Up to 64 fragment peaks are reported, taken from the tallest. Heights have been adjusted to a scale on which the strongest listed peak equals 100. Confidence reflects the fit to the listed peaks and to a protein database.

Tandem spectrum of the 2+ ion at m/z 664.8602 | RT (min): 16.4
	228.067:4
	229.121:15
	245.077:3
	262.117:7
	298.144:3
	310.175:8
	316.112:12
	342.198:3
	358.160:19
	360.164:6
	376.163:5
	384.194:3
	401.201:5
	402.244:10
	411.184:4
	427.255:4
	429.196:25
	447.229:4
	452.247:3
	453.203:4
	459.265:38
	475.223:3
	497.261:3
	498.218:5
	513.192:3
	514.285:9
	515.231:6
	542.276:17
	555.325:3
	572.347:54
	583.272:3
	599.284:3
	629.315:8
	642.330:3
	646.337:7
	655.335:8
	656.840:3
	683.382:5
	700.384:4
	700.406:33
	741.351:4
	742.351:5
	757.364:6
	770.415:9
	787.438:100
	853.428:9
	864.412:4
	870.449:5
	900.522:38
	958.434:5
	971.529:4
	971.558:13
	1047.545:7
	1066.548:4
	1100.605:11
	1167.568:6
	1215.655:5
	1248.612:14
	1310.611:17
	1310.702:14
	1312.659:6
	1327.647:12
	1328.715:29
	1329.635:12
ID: LDEALSQLGQVR (high, 99%)
PTMs: none
Precursor error: -2.8 ppm
Source protein: Prephenate dehydrogenase (Amuc_0337, B2UMX0)
Location: 256-267
Protein's organism: Akkermansia muciniphila
Order not shown by the fragments: L1-D2, Q10-R12
Peak labels:
	228.067:4 <?>
	229.121:15 <b2>
	245.077:3 <internal DE>
	262.117:7 <?>
	298.144:3 <?>
	310.175:8 <?>
	316.112:12 <internal DEA>
	342.198:3 <y6-NH3^2>
	358.160:19 <b3>
	360.164:6 <?>
	376.163:5 <?>
	384.194:3 <?>
	401.201:5 <a4>
	402.244:10 <y3>
	411.184:4 <b4-H2O>
	427.255:4 <?>
	429.196:25 <b4>
	447.229:4 <?>
	452.247:3 <?>
	453.203:4 <?>
	459.265:38 <y4>
	475.223:3 <?>
	497.261:3 <?>
	498.218:5 <?>
	513.192:3 <?>
	514.285:9 <a5>
	515.231:6 <?>
	542.276:17 <b5>
	555.325:3 <y5-NH3>
	572.347:54 <y5>
	583.272:3 <?>
	599.284:3 <?>
	629.315:8 <b6>
	642.330:3 <?>
	646.337:7 <?>
	655.335:8 <?>
	656.840:3 <?>
	683.382:5 <y6-NH3>
	700.384:4 <?>
	700.406:33 <y6>
	741.351:4 <?>
	742.351:5 <?>
	757.364:6 <b7>
	770.415:9 <y7-NH3>
	787.438:100 <y7>
	853.428:9 <b8-NH3>
	864.412:4 <?>
	870.449:5 <b8>
	900.522:38 <y8>
	958.434:5 <?>
	971.529:4 <?>
	971.558:13 <y9>
	1047.545:7 <?>
	1066.548:4 <?>
	1100.605:11 <y10>
	1167.568:6 <?>
	1215.655:5 <?>
	1248.612:14 <?>
	1310.611:17 <?>
	1310.702:14 <?>
	1312.659:6 <?>
	1327.647:12 <?>
	1328.715:29 <p>
	1329.635:12 <?>

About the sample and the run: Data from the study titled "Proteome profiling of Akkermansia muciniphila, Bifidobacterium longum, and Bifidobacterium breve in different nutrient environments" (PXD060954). Sample species: Akkermansia muciniphila ATCC BAA-835. Sample conditions: strain: ATCC BAA-835; treatment: monoculture; medium: BHI base medium; material: cell pellet; time: 24 h. Digest: trypsin. Acquisition was done on timsTOF Pro.